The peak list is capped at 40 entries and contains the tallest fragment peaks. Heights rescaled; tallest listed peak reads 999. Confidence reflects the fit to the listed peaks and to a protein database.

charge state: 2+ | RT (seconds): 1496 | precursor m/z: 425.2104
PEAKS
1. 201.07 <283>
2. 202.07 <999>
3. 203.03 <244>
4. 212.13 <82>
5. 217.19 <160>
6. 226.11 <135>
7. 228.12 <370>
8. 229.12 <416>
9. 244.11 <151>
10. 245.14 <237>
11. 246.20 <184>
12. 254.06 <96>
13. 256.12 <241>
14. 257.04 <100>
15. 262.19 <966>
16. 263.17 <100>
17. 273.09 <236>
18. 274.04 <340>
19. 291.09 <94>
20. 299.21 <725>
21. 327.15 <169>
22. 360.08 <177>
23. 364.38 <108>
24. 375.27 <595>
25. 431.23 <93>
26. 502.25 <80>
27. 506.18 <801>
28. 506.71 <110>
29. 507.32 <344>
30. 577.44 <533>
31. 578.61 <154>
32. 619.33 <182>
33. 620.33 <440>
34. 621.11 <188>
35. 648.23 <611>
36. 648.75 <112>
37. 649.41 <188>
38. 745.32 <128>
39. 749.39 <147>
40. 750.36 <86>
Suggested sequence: SNAAMLDK
Reliability: 99%
Mods: none | Theoretical neutral mass: 848.4062 Da | Intensity explained: 51% | Cleavages seen: 5 of 7 | Observed mass: 848.406 Da | Order taken from the database: S1-N2, D7-K8
Marked peaks: y2 = 262.19, y3 = 375.27, y4 = 506.18, y5 = 577.44, y6 = 648.23, b2 = 202.07, b3 = 273.09, y2-H2O = 244.11, y7-NH3 = 745.32, b3-NH3 = 256.12, b4-NH3 = 327.15, a3 or y2-NH3 = 245.14, y5 iso1 = 578.61

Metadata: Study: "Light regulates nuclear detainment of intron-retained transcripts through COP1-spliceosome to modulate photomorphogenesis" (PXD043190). The sample analysed here came from Arabidopsis thaliana. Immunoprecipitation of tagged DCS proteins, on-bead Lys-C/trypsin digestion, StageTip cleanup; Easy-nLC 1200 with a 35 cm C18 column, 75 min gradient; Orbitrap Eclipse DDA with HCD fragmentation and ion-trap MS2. Digested with trypsin. Fragmentation mode: HCD. Fragments were measured at unit resolution, so match them within 0.5 m/z.